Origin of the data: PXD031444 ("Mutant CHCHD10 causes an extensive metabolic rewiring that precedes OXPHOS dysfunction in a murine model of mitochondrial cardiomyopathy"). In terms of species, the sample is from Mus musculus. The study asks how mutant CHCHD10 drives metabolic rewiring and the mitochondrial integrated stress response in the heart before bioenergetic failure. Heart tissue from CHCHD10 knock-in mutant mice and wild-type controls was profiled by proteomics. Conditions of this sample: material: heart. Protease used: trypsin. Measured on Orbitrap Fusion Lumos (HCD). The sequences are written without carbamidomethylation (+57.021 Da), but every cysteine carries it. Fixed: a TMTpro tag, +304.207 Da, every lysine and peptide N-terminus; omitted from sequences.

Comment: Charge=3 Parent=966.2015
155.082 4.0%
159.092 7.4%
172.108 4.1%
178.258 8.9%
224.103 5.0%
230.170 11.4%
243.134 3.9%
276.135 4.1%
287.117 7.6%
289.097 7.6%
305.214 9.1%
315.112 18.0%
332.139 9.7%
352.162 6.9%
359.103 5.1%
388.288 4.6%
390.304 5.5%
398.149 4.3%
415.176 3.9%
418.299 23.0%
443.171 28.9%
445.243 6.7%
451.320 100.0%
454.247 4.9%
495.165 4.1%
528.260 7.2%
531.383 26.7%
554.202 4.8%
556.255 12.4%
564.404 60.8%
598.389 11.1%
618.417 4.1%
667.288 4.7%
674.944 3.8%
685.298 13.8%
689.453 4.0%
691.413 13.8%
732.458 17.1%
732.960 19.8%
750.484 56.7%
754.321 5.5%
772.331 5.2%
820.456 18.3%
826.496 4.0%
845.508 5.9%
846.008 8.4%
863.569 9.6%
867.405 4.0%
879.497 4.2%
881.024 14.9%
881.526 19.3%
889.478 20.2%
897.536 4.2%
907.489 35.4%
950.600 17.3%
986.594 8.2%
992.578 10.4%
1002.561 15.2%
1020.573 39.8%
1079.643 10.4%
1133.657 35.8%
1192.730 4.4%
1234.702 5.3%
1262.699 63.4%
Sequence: LLCESLLEPGCQLESLWIK
Match probability: 0.99
Monoisotopic mass: 2895.5735 Da; Error: +3.2 ppm; Share of listed intensity explained: 73%; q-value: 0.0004; Measured neutral mass: 2895.583 Da; Order not fixed by the main ion series: P9-Q12
Annotated peaks: 155.082 is internal-PG; 159.092 is W immonium; 243.134 is internal-LE; 289.097 is internal-CQ; 305.214 is tag ion; 315.112 is internal-PGC; 390.304 is a1; 418.299 is b1; 443.171 is internal-PGCQ; 451.320 is y1; 531.383 is b2; 556.255 is internal-PGCQL; 564.404 is y2; 685.298 is internal-PGCQLE; 691.413 is b3; 750.484 is y3; 820.456 is b4; 863.569 is y4; 879.497 is a5; 889.478 is b5-H2O; 907.489 is b5; 950.600 is y5; 992.578 is a6; 1002.561 is b6-H2O; 1020.573 is b6; 1079.643 is y6; 1133.657 is b7; 1192.730 is y7; 1234.702 is a8; 1262.699 is b8